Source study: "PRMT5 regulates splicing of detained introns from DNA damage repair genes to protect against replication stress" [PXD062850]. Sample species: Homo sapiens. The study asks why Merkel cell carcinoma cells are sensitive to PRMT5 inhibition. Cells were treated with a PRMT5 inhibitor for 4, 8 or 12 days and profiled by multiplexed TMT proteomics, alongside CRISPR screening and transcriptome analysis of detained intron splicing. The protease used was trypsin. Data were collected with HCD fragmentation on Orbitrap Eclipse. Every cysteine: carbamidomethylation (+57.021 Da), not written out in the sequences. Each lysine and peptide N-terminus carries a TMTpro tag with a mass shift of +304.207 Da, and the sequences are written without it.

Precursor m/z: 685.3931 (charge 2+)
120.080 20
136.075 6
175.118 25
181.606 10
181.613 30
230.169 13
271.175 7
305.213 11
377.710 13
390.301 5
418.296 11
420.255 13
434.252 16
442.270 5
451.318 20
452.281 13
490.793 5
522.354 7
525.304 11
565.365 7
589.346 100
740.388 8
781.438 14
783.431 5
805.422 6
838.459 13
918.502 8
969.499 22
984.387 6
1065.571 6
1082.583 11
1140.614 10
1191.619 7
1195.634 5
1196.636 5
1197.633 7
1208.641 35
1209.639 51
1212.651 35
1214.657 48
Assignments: 120.080 immonium F | 175.118 y1 | 271.175 y2-NH3 | 305.213 cleaved tag | 452.281 b1 | 565.365 b2 | 589.346 y5 | 781.438 b4 | 805.422 y7 | 838.459 b5 | 918.502 y8 | 969.499 b6 | 1082.583 b7
Assignment: FLTDGMLLR (prob. 99%)
Mods: only the fixed ones; Formula: C56[13C]7H105N13[15N]2O16S; Calculated monoisotopic mass: 1368.7760 Da; Share of listed intensity explained: 39%; Backbone bonds with an ion: 7 of 8; Source protein: ATP-dependent RNA helicase DHX33 (DHX33, Q9H6R0); Location: 169-177; Protein's organism: Homo sapiens; Residues the ladder does not order: T3-D4